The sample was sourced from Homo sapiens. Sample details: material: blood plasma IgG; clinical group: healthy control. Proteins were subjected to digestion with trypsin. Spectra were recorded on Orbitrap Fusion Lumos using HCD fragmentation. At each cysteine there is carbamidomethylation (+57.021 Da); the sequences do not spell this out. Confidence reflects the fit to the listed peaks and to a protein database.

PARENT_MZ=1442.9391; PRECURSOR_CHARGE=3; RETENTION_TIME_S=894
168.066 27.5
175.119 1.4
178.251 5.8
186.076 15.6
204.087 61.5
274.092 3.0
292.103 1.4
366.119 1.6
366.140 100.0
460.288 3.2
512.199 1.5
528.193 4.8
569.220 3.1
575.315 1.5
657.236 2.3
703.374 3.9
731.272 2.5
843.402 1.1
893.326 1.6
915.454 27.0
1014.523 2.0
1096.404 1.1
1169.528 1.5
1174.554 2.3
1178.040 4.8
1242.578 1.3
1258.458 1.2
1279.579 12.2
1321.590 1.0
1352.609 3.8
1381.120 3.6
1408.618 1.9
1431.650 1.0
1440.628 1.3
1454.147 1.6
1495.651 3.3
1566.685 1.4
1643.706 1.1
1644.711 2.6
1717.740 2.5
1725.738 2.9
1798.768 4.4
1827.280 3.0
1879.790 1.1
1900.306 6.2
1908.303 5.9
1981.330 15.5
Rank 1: GLTFQQNASSM[+15.9949]CVPDQDTAIR carrying about 1972 Da of N-glycan of unsettled composition
How sure: 90%
Other candidates: none close
Observed mass: 4325.795 Da
Peak identities: HexHexNAc 366.140, HexNAc 204.087, HexNAc-2H2O 168.066, y8 915.454, HexNAc-H2O 186.076, Y1 2+ 1279.579, Hex2HexNAc 528.193, Y0 2+ 1178.040, y6 703.374, Y1+Fuc 2+ 1352.609, Y2 2+ 1381.120, y13 1495.651, y4 460.288, y10 1174.554, y9 1014.523, y12 1408.618, Y2+Fuc 2+ 1454.147, HexHexNAcFuc 512.199, y5 575.315, y1 175.119, y14 1566.685, b13 1440.628, b8-NH3 843.402, y11 1321.590, y13-CH4SO 1431.650